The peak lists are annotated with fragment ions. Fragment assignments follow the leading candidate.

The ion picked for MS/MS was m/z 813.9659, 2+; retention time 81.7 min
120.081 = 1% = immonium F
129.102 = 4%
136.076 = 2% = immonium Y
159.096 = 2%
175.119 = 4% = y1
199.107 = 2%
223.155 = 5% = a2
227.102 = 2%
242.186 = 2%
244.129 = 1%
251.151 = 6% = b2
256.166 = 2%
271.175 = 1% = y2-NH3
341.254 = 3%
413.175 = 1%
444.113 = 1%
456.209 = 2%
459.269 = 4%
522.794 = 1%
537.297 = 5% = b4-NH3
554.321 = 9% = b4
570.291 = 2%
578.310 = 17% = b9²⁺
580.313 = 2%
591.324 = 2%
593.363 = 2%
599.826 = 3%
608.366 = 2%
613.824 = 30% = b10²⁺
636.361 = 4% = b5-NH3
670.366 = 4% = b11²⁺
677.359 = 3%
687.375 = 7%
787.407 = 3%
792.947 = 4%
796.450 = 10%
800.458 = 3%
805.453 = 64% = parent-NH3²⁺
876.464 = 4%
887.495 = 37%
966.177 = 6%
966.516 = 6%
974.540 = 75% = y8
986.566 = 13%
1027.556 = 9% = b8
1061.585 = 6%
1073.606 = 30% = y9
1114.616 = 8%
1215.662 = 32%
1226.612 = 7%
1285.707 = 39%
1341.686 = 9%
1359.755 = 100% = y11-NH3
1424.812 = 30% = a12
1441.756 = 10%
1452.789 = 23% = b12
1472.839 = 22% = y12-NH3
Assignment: HLFRVPNYQALLR [0.99]
Modified residues: none; Calculated mass: 1625.9154 Da; Mass error: +1.1 ppm; Matched intensity: 64%; Bonds covered: 8 of 12; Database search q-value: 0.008; Taxon: Mus musculus; Neutral mass: 1625.917 Da; Residues whose order the peaks leave open: H1-L2, F3-R4, P6-Y8

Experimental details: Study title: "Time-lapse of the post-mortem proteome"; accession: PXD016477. organism=Mus musculus. Digestion of the proteins employed trypsin. MS instrument: Q Exactive.